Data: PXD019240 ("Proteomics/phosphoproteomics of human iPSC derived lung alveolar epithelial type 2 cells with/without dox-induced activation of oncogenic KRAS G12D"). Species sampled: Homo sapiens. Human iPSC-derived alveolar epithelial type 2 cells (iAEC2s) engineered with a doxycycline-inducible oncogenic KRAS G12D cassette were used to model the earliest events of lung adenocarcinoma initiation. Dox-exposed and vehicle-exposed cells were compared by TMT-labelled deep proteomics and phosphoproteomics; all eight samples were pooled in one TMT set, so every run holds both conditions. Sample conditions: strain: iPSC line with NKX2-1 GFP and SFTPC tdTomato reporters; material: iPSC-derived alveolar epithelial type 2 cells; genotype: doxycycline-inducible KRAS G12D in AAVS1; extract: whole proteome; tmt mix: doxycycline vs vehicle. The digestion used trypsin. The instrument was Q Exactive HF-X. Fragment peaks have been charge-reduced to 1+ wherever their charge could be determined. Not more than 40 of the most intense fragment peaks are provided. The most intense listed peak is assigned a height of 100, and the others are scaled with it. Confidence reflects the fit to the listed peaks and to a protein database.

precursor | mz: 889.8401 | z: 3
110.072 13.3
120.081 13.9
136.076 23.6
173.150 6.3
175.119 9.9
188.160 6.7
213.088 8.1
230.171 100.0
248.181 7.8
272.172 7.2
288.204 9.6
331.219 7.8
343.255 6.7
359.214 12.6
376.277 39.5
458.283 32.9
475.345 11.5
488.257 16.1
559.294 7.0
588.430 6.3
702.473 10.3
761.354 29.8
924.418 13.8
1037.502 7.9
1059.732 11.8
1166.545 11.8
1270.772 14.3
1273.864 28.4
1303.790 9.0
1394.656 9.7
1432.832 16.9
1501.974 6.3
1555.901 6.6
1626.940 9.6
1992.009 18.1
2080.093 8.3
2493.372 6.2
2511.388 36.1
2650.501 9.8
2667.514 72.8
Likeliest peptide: (+229.16)-EEASDYLELDTIK(+229.16)NLVK(+229.16)
Probability: 0.99
Mods: a TMT 6/10/11-plex tag on the N-terminus, a TMT 6/10/11-plex tag on K13 and a TMT 6/10/11-plex tag on K17
Molecular formula: C111[13C]12H202N23[15N]3O38
Error: -0.1 ppm
Bond coverage: 13 of 16
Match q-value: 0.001
Protein: Endoplasmin (HSP90B1, P14625)
Organism: Homo sapiens
Observed mass: 2666.498 Da
Ion assignments:
  136.076 immonium Y
  230.171 intact tag
  331.219 a1
  359.214 b1
  376.277 y1
  475.345 y2
  488.257 b2
  559.294 b3
  588.430 y3
  702.473 y4
  761.354 b5
  924.418 b6
  1037.502 b7
  1059.732 y5
  1166.545 b8
  1273.864 y7
  1394.656 b10
  1501.974 y9
  2080.093 b14
  2667.514 parent